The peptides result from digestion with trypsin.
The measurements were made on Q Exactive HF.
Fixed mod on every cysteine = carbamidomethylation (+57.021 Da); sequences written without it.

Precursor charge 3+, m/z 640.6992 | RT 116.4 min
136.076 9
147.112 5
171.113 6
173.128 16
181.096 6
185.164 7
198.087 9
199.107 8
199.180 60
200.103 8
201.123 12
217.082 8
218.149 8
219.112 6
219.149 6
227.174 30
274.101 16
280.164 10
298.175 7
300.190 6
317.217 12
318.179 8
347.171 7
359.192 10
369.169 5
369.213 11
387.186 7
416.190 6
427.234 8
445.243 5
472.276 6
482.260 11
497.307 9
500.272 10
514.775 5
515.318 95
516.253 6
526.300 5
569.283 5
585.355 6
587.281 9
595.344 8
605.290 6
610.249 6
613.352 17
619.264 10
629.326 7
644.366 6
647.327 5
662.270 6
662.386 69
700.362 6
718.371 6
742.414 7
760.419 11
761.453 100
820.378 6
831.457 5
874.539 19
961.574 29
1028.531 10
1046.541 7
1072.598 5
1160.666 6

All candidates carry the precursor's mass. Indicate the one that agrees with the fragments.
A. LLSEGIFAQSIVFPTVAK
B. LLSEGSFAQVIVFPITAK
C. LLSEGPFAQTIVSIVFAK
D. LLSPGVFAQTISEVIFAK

Answer A: LLSEGIFAQSIVFPTVAK.

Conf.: almost certain
Assigned peaks:
y7 761.45
y5 515.32
y6 662.39
a2 199.18
b2 227.17
y9 961.57
y8 874.54
b6 613.35
int SEG 274.10
y3 317.22
y2-NH3 201.12
b5-H2O 482.26
b7 760.42
int PTVA 369.21
int PTV-H2O 280.16
b10-H2O 1028.53
b5 500.27
y5-H2O 497.31
y2 218.15
int AQ 200.10
b6-H2O 595.34
int SE 217.08
int GIF 318.18
int PT 199.11
int PTV 298.18
b7-H2O 742.41
int FAQ 347.17
b10 1046.54
int LSEG 387.19
a6 585.36
y11 1160.67
int GI 171.11
int PT-H2O 181.10
y9-H2O++ 472.28
int FA 219.11
y3-NH3 300.19
y6-H2O 644.37
y10-NH3 1072.60
y1 147.11
int VFPT 445.24
b8 831.46